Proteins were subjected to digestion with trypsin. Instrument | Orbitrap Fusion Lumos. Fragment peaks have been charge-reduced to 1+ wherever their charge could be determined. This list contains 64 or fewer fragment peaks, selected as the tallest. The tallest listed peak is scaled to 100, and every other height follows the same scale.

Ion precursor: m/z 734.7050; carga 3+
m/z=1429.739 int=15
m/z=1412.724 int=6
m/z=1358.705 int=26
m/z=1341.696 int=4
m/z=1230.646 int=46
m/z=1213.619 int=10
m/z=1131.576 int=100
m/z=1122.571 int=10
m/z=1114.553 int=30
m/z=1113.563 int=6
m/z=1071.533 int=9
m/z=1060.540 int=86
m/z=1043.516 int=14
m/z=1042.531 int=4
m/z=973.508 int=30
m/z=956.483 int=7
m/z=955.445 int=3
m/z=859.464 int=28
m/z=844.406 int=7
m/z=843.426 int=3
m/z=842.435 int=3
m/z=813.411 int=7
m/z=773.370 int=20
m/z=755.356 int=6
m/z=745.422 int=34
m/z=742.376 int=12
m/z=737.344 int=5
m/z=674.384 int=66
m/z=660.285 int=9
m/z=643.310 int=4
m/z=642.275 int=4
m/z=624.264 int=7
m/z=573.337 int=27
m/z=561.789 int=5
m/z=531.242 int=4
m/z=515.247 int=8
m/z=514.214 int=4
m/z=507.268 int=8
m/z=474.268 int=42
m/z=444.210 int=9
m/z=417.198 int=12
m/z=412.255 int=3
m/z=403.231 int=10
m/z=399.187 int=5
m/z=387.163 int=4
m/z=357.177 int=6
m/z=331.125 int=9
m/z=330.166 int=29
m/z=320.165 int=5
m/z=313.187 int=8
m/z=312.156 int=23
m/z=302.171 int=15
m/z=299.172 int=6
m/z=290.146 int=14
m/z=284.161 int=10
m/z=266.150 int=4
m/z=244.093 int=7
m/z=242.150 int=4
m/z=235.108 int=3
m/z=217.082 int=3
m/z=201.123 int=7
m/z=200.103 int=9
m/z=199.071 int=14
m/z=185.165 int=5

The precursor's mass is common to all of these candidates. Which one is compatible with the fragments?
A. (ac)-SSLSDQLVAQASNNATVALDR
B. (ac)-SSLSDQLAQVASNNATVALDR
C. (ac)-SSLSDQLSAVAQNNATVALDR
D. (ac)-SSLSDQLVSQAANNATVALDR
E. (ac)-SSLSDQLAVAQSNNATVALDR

Answer: B, (ac)-SSLSDQLAQVASNNATVALDR. b and y ions matched in the spectrum: 17 for A, 20 for B, 14 for C, 14 for D and 17 for E.

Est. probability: 0.99
Labelled peaks: 290.15 (y2+), 403.23 (y3+), 474.27 (y4+), 573.34 (y5+), 674.38 (y6+), 745.42 (y7+), 859.46 (y8+), 973.51 (y9+), 1060.54 (y10+), 1131.58 (y11+), 1230.65 (y12+), 1358.71 (y13+), 1429.74 (y14+), 217.08 (b2+), 330.17 (b3+), 417.20 (b4+), 660.29 (b6+), 773.37 (b7+), 844.41 (b8+), 1071.53 (b10+), 842.44 (y8-NH3+), 956.48 (y9-NH3+), 1042.53 (y10-H2O+), 1043.52 (y10-NH3+), 1113.56 (y11-H2O+), 1114.55 (y11-NH3+), 1213.62 (y12-NH3+), 1412.72 (y14-NH3+), 199.07 (b2-H2O+), 312.16 (b3-H2O+), 399.19 (b4-H2O+), 514.21 (b5-H2O+), 642.28 (b6-H2O+), 755.36 (b7-H2O+), 955.45 (b9-NH3+), 302.17 (a3+), 200.10 (int. AQ), 201.12 (int. SL), 242.15 (int. QL), 244.09 (int. DQ), 299.17 (int. AQV), 313.19 (int. QLA), 331.13 (int. SDQ), 357.18 (int. DQL), 387.16 (int. ASNN), 412.26 (int. LAQV), 444.21 (int. LSDQ)